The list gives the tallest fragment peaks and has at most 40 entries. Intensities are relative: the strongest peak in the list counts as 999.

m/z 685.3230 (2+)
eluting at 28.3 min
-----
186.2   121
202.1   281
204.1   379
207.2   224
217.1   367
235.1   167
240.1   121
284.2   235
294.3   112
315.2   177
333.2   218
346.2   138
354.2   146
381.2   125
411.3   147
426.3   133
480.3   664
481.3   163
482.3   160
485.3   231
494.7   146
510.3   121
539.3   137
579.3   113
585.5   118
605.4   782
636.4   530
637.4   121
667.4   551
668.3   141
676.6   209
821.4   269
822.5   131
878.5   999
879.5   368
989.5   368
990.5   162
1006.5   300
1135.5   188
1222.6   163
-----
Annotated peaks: 878.5 y9; 480.3 y4; 636.4 y6; 204.1 y2; 879.5 y9 isotope; 989.5 y10-NH3; 217.1 b2-H2O; 1006.5 y10; 821.4 y8; 207.2 a2; 333.2 y3; 676.6 precursor-H2O^2; 1135.5 y11; 315.2 y3-H2O; 235.1 b2; 1222.6 y12; 481.3 y4 isotope; 990.5 y10-NH3 isotope; 411.3 y8^2; 346.2 b3-H2O; 822.5 y8 isotope; 186.2 y2-H2O; 637.4 y6 isotope; 579.3 y5
Proposed peptide: FSEQGGQGVFEGK (confidence 99%)
Modified residues: none
Chemical formula: C60H88N16O21
Calculated monoisotopic mass: 1368.6310 Da
Mass error: +0.3 ppm
Explained intensity: 65%
Measured neutral mass: 1368.631 Da
Residues whose order the peaks leave open: G6-Q7, G12-K13

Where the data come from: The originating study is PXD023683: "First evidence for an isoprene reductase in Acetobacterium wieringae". Conditions of this sample: organism: enrichment culture (Acetobacterium wieringae and Comamonas sp.); material: cells; medium: H2/bicarbonate minimal medium; treatment: no isoprene; time: 10 days. The digestion used trypsin. The spectra come from Orbitrap Fusion Lumos, and fragmentation was by HCD. MS2 resolution: low (0.5 m/z tolerance).